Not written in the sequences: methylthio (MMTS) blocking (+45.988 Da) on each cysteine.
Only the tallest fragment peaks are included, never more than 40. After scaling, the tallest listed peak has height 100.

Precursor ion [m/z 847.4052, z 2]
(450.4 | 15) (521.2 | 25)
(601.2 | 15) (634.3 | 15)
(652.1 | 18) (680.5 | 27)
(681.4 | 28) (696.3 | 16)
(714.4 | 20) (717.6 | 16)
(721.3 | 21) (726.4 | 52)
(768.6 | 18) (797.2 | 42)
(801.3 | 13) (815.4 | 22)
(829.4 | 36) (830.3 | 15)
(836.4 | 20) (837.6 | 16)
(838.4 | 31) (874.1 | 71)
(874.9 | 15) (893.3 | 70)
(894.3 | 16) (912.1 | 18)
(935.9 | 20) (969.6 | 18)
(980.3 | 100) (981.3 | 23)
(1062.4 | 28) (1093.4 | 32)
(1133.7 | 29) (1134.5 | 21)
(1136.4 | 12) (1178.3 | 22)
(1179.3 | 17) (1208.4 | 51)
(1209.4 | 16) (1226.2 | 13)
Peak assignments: 521.2 = y4, 634.3 = y5 +L, 721.3 = y6 +S, 836.4 = y7 +D, 893.3 = y8 +G, 980.3 = y9 +S, 1093.4 = y10 +L, 1208.4 = y11 +D, 726.4 = y14^2 +SGV, 601.2 = b6, 714.4 = b7 +L, 801.3 = b8 +S, 696.3 = b7-18, 838.4 = precursor-18^2, 894.3 = y8 13C, 981.3 = y9 13C, 1209.4 = y11 13C
Proposed peptide: LESGVDLSGDSLAM[+15.9949]QR (50%); IESGVDLSGDSLAM[+15.9949]QR (50%)
The I/L forms fit the peaks equally well.
Precursor neutral mass: 1692.796 Da

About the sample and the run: Peptides were produced with trypsin as the protease. Mass spectrometer used: LTQ Orbitrap Velos. Fragment tolerance: 0.5 m/z.